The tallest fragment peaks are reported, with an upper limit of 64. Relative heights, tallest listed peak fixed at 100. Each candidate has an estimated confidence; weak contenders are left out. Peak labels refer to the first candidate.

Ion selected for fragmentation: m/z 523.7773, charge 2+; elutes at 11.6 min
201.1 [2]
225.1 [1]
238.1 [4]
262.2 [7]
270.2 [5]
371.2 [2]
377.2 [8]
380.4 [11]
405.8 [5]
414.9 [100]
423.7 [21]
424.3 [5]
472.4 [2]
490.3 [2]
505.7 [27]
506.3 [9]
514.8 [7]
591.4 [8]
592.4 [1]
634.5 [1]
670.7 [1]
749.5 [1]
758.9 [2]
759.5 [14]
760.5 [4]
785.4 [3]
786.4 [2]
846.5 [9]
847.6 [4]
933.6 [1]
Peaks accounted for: 262.2 is y2; 759.5 is y7; 380.4 is y7^2+; 846.5 is y8; 423.7 is y8^2+; 201.1 is b2; 785.4 is b8; 371.2 is y7-18^2+; 414.9 is y8-18^2+; 270.2 is b3-18; 514.8 is parent-18^2+; 760.5 is y7 isotope; 786.4 is b8 isotope; 847.6 is y8 isotope
Interpretation: ISSPELSASR, fairly confident, 90%
Calculated monoisotopic mass: 1045.5404 Da; Precursor mass error: -0.3 ppm; Bonds covered: 3 of 9; From protein: SOUL heme-binding protein (PHATRDRAFT_37136, B7G284); Residues: 41-50; Protein's organism: Phaeodactylum tricornutum

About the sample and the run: The sample was taken from Phaeodactylum tricornutum. Peptides were generated by digestion with trypsin. Measured on LTQ Orbitrap. Low-resolution MS/MS; allow 0.5 m/z on fragment masses.